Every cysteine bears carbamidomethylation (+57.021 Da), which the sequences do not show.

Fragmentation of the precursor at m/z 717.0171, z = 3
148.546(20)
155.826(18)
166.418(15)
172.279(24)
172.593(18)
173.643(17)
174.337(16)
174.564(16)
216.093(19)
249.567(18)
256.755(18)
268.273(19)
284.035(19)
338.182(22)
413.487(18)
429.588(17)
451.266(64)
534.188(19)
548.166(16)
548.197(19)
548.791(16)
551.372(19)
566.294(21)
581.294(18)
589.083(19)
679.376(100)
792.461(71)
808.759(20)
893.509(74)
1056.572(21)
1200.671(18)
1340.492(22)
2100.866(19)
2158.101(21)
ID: ASYDEAVEEVYTILDLYR
Reliability: 90%
Modified residues: none; Calculated mass: 2148.0263 Da; Precursor error: +1.5 ppm; Matched intensity: 45%; Bond coverage: 7 of 17
Matched peaks:
  338.182 y2
  451.266 y3
  548.197 b5-H2O
  566.294 y4
  679.376 y5
  792.461 y6
  893.509 y7
  1056.572 y8

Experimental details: Proteolysis was carried out with trypsin. The instrument was Q Exactive.